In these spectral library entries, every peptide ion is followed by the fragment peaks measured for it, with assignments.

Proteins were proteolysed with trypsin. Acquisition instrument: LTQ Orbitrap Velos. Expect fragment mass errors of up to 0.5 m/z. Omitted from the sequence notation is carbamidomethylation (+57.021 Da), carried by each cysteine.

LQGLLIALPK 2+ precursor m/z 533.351
(225.16 664) b2-NH3
(242.09 2267) b2
(244.15 1050) y2
(299.19 633) b3
(357.25 773) y3
(384.29 512)
(412.24 925) b4
(428.34 1043) y4
(476.99 1018) y9^2
(488.32 748)
(489.28 550)
(506.48 651)
(508.34 641) b5-NH3
(511.56 586)
(512.88 912)
(514.30 892)
(515.64 2039)
(516.43 1588)
(517.47 452)
(520.29 527)
(521.33 767)
(523.08 1185)
(524.11 1743)
(525.03 2434)
(541.42 1263) y5
(542.53 460) y5 iso1
(562.48 659)
(638.43 602) b6
(654.47 2397) y6
(655.45 876) y6 iso1
(677.06 981)
(692.61 474)
(709.38 1088) b7
(734.57 593)
(767.68 530) y7
(822.59 1256) b8
(823.57 599) b8 iso1
(824.57 10000) y8
(825.58 4172) y8 iso1
(826.58 670)
Estimated confidence: almost certain

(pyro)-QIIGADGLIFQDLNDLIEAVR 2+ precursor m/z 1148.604
(474.36 4231) y4
(587.44 2140) y5
(638.30 2146) b7
(751.43 4370) b8
(752.43 2668) b8 iso1
(787.50 3884)
(788.49 1624)
(815.50 1566) y7
(846.29 1993)
(864.41 5088) b9
(865.59 2070) b9 iso1
(900.59 2067)
(916.04 1613) y16^2
(916.66 1571)
(952.36 1547)
(971.62 2100)
(979.92 4338) y18^2
(980.68 5122)
(1036.62 1724) y19^2
(1072.40 2140)
(1094.12 1606)
(1096.78 3635)
(1127.57 1760)
(1130.94 3618)
(1131.86 1882)
(1157.70 2114) y10
(1158.79 2517)
(1200.78 1544)
(1201.75 1726)
(1285.59 2417) y11
(1432.83 10000) y12
(1433.75 6157) y12 iso1
(1434.80 3000)
(1509.95 1864)
(1510.97 2168)
(1545.77 2487) y13
(1709.88 2228) b16
(1710.98 1534) b16 iso1
(1822.99 3386) b17
(1824.00 3147) b17 iso1
Estimated confidence: almost certain